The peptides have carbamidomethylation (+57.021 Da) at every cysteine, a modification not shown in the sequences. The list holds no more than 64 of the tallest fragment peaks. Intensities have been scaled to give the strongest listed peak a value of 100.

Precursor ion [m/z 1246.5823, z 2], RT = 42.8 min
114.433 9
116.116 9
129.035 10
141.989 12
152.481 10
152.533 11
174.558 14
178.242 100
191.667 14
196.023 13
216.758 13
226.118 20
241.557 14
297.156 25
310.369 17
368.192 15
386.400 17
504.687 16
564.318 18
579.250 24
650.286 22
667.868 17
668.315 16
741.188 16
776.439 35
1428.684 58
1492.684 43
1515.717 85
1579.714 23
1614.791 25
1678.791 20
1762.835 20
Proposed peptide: APQANNAFVSPEM[Oxidation]NNDFVQNLR, 90%
Modifications: oxidation on M13 | Share of listed intensity explained: 49% | Bond coverage: 6 of 21 | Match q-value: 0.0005 | Protein: TonB-dependent receptor (CTM53_00360, A0AAJ3VD87) | Observed mass: 2491.150 Da
Peak labels: y_6 776.44; y_12 1492.68; y_13 1579.71; y_14 1678.79; b_3 297.16; b_4 368.19; y_12-64 1428.68; y_13-64 1515.72; y_14-64 1614.79; b_6-17 579.25; b_7-17 650.29

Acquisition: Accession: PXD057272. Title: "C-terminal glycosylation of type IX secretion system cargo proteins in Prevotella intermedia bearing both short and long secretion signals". The analysed material came from Prevotella intermedia ATCC 25611 = DSM 20706. Sample details: strain: ATCC 25611; medium: brain-heart infusion and tryptic soy broth with hemin, vitamin K and cysteine; time: 24 h growth. Proteins were digested with trypsin. MS2 spectra: HCD, acquired on Orbitrap Fusion Lumos.